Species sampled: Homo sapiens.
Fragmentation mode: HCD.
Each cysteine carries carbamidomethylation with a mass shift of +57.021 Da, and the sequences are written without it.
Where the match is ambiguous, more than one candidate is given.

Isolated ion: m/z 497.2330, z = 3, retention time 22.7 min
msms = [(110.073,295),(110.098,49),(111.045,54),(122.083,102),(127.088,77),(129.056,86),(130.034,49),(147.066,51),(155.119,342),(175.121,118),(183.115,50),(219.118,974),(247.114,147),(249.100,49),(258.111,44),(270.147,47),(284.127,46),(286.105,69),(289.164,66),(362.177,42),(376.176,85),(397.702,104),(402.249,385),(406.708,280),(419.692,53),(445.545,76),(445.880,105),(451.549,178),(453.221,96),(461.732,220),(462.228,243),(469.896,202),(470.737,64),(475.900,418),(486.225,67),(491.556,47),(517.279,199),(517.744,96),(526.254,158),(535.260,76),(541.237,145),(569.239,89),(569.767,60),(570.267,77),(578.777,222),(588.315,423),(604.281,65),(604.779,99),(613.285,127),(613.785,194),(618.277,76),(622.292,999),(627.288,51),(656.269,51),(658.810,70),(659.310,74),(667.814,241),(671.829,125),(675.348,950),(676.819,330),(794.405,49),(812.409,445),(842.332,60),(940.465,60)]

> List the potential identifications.
M[+15.9949]VSSEQHSADLNR
Certainty: secure

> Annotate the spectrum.
622.292 [y_11^2], 219.118 [a_2], 675.348 [y_6], 812.409 [y_7], 588.315 [y_5], 475.900 [precursor-CH4SO^3], 402.249 [y_3], 110.073 [H immonium], 406.708 [y_7^2], 462.228 [y_8-NH3^2], 578.777 [y_10^2], 461.732 [y_8-H2O^2], 517.279 [y_4], 613.785 [y_11-NH3^2], 526.254 [y_9-H2O^2], 247.114 [b_2], 613.285 [y_11-H2O^2], 671.829 [y_12^2], 175.121 [y_1], 397.702 [y_7-H2O^2], 570.267 [y_10-NH3^2], 535.260 [y_9^2], 486.225 [b_5-CH4SO], 289.164 [y_2], 470.737 [y_8^2], 940.465 [y_8], 569.767 [y_10-H2O^2], 183.115 [b_2-CH4SO], 794.405 [y_7-H2O], 270.147 [b_3-CH4SO], 491.556 [precursor-NH3^3], 258.111 [int. EQ]

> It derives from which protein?
Tyrosine-protein phosphatase non-receptor type 12 (PTPN12, Q05209), residues 395 to 407.

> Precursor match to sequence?
Error in ppm: +9.7 (calculated m/z 497.2282).

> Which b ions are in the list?
b2.